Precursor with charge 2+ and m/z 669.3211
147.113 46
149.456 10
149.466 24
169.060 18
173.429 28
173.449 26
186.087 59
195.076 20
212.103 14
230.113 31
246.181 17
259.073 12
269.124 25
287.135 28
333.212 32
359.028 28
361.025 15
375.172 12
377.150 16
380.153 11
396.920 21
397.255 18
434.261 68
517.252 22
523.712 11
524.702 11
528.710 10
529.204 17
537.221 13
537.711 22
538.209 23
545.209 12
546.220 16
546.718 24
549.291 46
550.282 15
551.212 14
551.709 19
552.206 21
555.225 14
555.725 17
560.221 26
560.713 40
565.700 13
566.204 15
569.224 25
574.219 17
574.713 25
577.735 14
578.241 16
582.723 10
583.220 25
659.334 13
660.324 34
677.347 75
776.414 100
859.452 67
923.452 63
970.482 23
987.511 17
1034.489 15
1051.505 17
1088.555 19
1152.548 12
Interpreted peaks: 147.113 (y1 +K) | 246.181 (y2 +V) | 333.212 (y3 +S) | 434.261 (y4 +T) | 549.291 (y5 +D) | 677.347 (y6 +Q) | 776.414 (y7 +V) | 923.452 (y8 +M(ox)) | 1051.505 (y9 +Q) | 1152.548 (y10 +T) | 186.087 (b2 +AN) | 287.135 (b3 +T) | 659.334 (y6-H2O) | 859.452 (y8-CH4SO) | 987.511 (y9-CH4SO) | 1034.489 (y9-NH3) | 517.252 (y9-H2O++) | 1088.555 (y10-CH4SO) | 169.060 (b2-NH3) | 269.124 (b3-H2O) | 212.103 (internal-TQ-H2O) | 230.113 (internal-TQ) | 375.172 (internal-QM(ox)V) | 377.150 (internal-TQM(ox))
Top hit: ANTQM(ox)VQDTSVK, 99%
Chemical formula: C53H92N16O22S; Precursor error: -1.2 ppm; Matched intensity: 52%; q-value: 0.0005; From protein: Oxidoreductase (CD630_16230, Q186H7); Position in protein: 693-704; Species: Clostridioides difficile; Precursor neutral mass: 1336.628 Da; Order taken from the database: A1-N2

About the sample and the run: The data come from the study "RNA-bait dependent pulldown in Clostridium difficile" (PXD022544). The sample was taken from Clostridioides difficile 630. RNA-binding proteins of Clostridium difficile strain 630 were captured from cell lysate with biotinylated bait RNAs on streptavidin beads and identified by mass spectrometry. Sample conditions: strain: 630; material: cell lysate; extract: RNA-bait pull-down eluate (streptavidin beads). Enzyme: trypsin. Instrument: Orbitrap Fusion (fragmentation by HCD).